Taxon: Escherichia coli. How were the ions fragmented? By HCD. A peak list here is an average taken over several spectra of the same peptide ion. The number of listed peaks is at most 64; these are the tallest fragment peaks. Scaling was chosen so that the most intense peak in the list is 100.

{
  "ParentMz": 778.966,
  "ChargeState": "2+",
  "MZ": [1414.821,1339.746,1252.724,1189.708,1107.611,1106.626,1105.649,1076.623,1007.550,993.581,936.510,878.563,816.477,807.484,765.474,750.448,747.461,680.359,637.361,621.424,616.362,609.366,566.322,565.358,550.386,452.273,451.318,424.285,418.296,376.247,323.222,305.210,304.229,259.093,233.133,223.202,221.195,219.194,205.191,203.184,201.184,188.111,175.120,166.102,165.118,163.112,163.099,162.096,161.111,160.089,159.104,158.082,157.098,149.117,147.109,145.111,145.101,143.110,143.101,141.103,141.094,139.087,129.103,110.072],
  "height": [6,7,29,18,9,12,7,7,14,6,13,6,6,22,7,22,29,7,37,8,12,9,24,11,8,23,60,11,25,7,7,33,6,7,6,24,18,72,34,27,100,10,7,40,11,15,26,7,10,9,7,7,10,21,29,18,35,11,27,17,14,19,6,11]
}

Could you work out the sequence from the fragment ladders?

A precursor at m/z 778.966 with charge 2+ means a neutral mass of 1555.917 Da.

y ions read from the C-terminal end; the starting point is water plus a proton (19.018):
y1 451.318: +432.300 = K(+304.21)
y2 550.386: +99.068 = V
y3 621.424: +71.038 = A
y? 1105.649: +484.225 = an open gap
Between the last y ion and the whole peptide (MH+): 451.28 = F with the terminal +304.21

The b series goes from the N-terminus, and its starting value is a proton (1.007):
b1 452.273: +451.266 = F with the terminal +304.21
b2 566.322: +114.049 = N
b3 637.361: +71.039 = A
b4 750.448: +113.087 = L/I
b? 936.510: +186.062 = maybe W, or A + D, or E + G; order not shown
b? 1007.550: +71.040 = A
b? 1106.626: +99.076 = V
Delta (MH+ - H2O - last b): 432.29 = K(+304.21)

What the steps support is [iTRAQ8plex]-FNAL[gap 186.062]AVK[iTRAQ8plex]; they leave the rest open. I and L are not distinguished.

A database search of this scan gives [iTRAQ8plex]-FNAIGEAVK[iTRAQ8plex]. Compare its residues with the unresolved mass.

- GE: calculated 186.064, observed 186.062
Total: 1555.918 Da calculated, 1555.917 Da from the precursor.

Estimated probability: 0.99
Peak identities:
451.318	y1
637.361	b3
305.210	cleaved tag
566.322	b2
452.273	b1
750.448	b4
1007.550	b7
936.510	b6
1106.626	b8
424.285	a1
609.366	a3
621.424	y3
550.386	y2
1105.649	y8